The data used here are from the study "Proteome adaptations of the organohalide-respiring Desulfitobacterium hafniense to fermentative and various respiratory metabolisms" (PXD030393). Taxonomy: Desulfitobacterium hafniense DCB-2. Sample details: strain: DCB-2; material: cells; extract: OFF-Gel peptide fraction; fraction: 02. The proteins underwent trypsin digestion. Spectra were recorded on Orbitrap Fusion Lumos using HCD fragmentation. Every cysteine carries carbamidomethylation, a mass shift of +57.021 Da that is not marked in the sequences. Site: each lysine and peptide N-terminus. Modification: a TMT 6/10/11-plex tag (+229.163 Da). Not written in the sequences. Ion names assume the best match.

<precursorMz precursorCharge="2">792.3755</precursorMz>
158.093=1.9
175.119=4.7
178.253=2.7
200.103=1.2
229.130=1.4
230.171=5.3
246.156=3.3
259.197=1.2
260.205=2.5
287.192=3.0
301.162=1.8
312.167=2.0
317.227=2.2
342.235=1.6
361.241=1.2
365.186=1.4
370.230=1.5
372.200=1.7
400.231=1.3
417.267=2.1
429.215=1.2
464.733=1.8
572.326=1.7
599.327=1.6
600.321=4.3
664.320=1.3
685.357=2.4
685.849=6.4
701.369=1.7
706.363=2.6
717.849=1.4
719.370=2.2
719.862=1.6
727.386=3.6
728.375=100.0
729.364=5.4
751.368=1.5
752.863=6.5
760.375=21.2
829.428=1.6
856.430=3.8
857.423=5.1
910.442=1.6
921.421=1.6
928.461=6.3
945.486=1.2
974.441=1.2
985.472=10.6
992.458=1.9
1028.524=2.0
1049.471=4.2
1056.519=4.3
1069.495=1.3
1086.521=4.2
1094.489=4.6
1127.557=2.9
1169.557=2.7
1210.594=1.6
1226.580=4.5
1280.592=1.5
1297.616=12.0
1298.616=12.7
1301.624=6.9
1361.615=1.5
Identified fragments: 175.119 (y_1 +R), 246.156 (y_2 +A), 1049.471 (y_9), 287.192 (b_1 +G), 664.320 (b_4 +M(ox)TE), 921.421 (b_6 +EQ), 992.458 (b_7 +A), 158.093 (y_1-17), 229.130 (y_2-17), 400.231 (y_4-64), 599.327 (y_6-64), 727.386 (y_7-64), 856.430 (y_8-64), 985.472 (y_9-64), 1086.521 (y_10-64), 370.230 (b_2-64), 600.321 (b_4-64), 729.364 (b_5-64), 857.423 (b_6-64), 928.461 (b_7-64), 974.441 (b_7-18), 1056.519 (b_8-64), 1127.557 (b_9-64), 259.197 (a_1), 760.375 (parent-64^2+), 230.171 (intact tag)
Matches:
1. GM(ox)TEEQAQAM(ox)AR: strong
Molecular formula: C59[13C]4H107N18[15N]O24S2
Matched intensity: 34%
Cleavages seen: 7 of 11
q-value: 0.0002
Source protein: Putative aminopeptidase (Dhaf_2391, B8FTI6)
Observed mass: 1582.736 Da